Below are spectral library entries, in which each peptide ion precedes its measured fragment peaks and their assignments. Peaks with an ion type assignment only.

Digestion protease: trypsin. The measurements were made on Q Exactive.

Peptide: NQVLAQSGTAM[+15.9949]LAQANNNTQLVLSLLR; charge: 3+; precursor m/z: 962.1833
	243.109/100% (b2)
	342.178/97% (b3)
	601.403/75% (y5)
	488.320/63% (y4)
	1384.782/58% (y12)
	941.614/49% (y8)
	700.473/48% (y6)
	1455.827/39% (y13)
	813.556/35% (y7)
	1270.752/34% (y11)
	455.262/30% (b4)
	1042.663/30% (y9)
	227.176/28% (int. LL)
	1566.854/26% (y14-NH3)
	1367.763/24% (y12-NH3)
	226.083/18% (b2-NH3)
	1156.696/14% (y10)
Conf.: confident, 99%

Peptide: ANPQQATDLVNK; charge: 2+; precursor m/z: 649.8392
	1113.589/100% (y10)
	226.119/57% (int. PQ)
	888.479/52% (y8)
	760.419/45% (y7)
	1096.566/38% (y10-NH3)
	871.453/36% (y8-NH3)
	261.156/34% (y2)
	129.103/32% (y1-H2O)
	998.528/26% (y9-H2O)
	689.382/24% (y6)
	999.514/18% (y9-NH3)
	354.177/17% (int. PQQ)
	147.113/16% (y1)
	641.287/15% (int. PQQATD)
	186.087/15% (b2)
	473.309/14% (y4)
	360.224/12% (y3)
	588.335/11% (y5)
	1016.538/11% (y9)
	169.061/9% (b2-NH3)
	244.130/7% (y2-NH3)
	425.213/7% (int. PQQA)
	130.086/6% (y1-NH3)
	870.471/6% (y8-H2O)
Conf.: confident, 99%

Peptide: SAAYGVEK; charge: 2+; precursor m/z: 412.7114
	131.082/100% (a2)
	159.077/54% (b2)
	666.346/44% (y6)
	432.245/34% (y4)
	129.103/32% (y1-H2O)
	595.309/27% (y5)
	258.145/22% (y2-H2O)
	60.045/20% (a1)
	292.129/18% (int. AYG)
	276.156/18% (y2)
	136.076/15% (immonium Y)
	147.113/13% (y1)
	84.081/12% (immonium K-NH3)
	207.113/10% (int. AY-CO)
	235.108/8% (int. AY)
	72.082/8% (immonium V)
	130.087/7% (y1-NH3)
	157.097/6% (int. GV)
	375.224/5% (y3)
	221.093/4% (int. YG)
	286.140/4% (int. GVE)
	320.161/4% (int. YGV)
	449.203/3% (int. YGVE)
	102.055/3% (immonium E)
Conf.: confident, 99%

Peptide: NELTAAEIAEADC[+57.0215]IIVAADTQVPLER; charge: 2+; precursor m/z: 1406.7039
	514.298/100% (y4)
	1198.641/79% (y11)
	842.480/78% (y7)
	1099.573/75% (y10)
	1311.727/63% (y12)
	1970.981/55% (y18)
	1770.889/52% (y16)
	1699.866/44% (y15)
	1028.534/41% (y9)
	1584.832/34% (y14)
	613.367/22% (y5)
	729.342/20% (b7)
	957.499/17% (y8)
	244.093/14% (b2)
	712.320/12% (b7-NH3)
	440.216/8% (b4-H2O)
	711.333/7% (b7-H2O)
	357.177/7% (b3)
Conf.: confident, 99%

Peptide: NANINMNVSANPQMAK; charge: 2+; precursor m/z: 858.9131
	574.302/100% (y5)
	846.414/68% (y8)
	1304.610/49% (y12)
	186.088/44% (b2)
	1059.526/44% (y10)
	300.130/37% (b3)
	1190.561/23% (y11)
	688.346/23% (y6)
	945.484/20% (y9)
	226.119/18% (int. PQ)
	759.384/16% (y7)
	349.191/12% (y3)
	413.215/11% (b4)
	200.139/11% (y2-H2O)
	357.159/10% (int. PQM)
	228.135/9% (int. NI)
	272.136/9% (a3)
	1287.587/7% (y12-NH3)
	428.197/7% (int. PQMA)
	158.093/7% (a2)
	129.103/7% (y1-H2O)
	147.113/6% (y1)
	283.103/6% (b3-NH3)
	510.232/6% (b5-NH3)
	658.299/5% (b6)
	342.178/5% (int. NIN)
	169.061/5% (b2-NH3)
	385.220/5% (a4)
	218.150/5% (y2)
	1042.501/4% (y10-NH3)
Conf.: confident, 99%